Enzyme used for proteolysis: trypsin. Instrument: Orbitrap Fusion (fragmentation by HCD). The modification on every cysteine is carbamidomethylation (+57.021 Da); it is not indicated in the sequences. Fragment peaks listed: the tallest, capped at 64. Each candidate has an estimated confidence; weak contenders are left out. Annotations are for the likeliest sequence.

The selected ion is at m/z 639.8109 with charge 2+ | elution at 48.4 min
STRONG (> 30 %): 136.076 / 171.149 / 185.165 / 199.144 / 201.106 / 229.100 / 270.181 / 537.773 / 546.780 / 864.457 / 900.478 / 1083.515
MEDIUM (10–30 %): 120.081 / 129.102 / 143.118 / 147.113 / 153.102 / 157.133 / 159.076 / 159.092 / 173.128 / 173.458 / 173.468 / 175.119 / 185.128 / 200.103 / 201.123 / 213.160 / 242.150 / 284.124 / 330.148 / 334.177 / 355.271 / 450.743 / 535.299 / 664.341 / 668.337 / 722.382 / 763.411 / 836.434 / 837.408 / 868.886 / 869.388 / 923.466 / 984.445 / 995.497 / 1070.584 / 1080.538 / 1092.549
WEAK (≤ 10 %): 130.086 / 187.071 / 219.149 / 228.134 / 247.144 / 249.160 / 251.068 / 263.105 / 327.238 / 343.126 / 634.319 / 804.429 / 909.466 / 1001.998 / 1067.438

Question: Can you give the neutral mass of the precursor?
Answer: Neutral mass = 2 × (m/z − 1.00728) = 1277.607 Da.

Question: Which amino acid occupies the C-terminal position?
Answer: Arginine [R].

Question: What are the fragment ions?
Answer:
imm F 120.081
a2 159.076
y1 175.119
b2 187.071
b3 284.124
internal-PMT 330.148
y4 535.299
y9-H2O^2 537.773
y9^2 546.780
y5 664.341
y6 763.411
y7 864.457
y8 995.497
y9 1092.549

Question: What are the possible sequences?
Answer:
- DAPMTVENFVR [0.99]

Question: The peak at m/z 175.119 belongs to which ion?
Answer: The ion y1 gives the peak at m/z 175.119; it corresponds to the last residue (R), charge 1+.

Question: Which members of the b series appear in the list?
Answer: b2 and b3.